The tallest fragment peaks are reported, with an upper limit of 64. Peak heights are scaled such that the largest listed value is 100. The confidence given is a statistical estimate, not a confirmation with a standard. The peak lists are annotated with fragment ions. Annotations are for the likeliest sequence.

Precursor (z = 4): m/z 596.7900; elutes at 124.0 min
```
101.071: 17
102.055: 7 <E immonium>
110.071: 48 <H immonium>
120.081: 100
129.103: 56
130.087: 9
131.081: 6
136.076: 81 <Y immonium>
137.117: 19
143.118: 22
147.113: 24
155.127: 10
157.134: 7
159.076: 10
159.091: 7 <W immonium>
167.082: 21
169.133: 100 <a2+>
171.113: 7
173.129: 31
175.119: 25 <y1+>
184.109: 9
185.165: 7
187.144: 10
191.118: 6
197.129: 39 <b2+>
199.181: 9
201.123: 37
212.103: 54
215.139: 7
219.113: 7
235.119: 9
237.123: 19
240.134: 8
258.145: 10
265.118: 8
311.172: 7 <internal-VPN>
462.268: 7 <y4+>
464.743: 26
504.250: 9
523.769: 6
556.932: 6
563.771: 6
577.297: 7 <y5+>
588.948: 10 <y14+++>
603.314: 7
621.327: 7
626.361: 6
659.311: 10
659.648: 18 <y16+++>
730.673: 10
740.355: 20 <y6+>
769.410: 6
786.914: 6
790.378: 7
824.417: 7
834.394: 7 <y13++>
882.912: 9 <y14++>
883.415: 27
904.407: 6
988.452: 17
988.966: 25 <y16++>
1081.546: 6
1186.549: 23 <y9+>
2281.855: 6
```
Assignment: PVPNPN[Deamidated]PHESKPWYYDSLSR, 55%; or PVPN[Deamidated]PNPHESKPWYYDSLSR, 30%; or something else, 15%
Protein: 1-phosphatidylinositol 4,5-bisphosphate phosphodiesterase gamma-2 (PLCG2, P16885)
Protein's organism: Homo sapiens

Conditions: Sample from Homo sapiens. Experimental condition: material: formalin-fixed paraffin-embedded tumor tissue; clinical group: diffuse large B-cell lymphoma; mixed: patient tumor and super-SILAC cell line standard; extract: tryptic peptides, strong anion exchange fractionation. For these spectra the fragmentation method was HCD.